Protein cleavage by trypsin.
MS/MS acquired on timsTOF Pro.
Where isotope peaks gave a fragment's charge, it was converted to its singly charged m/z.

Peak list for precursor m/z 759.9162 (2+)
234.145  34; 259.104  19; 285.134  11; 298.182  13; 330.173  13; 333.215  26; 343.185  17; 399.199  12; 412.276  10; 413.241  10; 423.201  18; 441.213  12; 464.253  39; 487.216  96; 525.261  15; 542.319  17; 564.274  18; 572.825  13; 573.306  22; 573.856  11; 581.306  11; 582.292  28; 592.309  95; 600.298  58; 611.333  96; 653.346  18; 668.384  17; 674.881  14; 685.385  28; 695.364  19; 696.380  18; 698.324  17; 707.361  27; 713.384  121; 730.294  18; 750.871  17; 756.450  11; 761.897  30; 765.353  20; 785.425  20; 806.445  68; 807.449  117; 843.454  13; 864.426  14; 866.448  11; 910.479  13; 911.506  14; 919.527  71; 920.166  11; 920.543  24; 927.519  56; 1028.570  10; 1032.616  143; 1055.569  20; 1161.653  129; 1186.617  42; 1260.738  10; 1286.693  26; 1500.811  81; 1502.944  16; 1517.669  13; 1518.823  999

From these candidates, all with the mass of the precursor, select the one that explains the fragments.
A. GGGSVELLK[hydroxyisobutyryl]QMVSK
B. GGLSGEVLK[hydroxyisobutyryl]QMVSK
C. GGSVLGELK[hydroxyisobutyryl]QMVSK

A, GGGSVELLK[hydroxyisobutyryl]QMVSK.

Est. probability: 90%
Assigned peaks:
1518.82,parent
1032.62,y8
1161.65,y9
713.38,b8
487.22,b6
592.31,y5
919.53,y7
806.45,y6
600.30,b7
927.52,b9
1186.62,b11
464.25,y4
234.15,y2
685.39,a8
582.29,b7-H2O
333.22,y3
573.31,internal K[hydroxyisobutyryl]QMV
1055.57,b10
695.36,b8-H2O
259.10,b4
910.48,b9-NH3
572.83,y9-NH3^2
1260.74,y10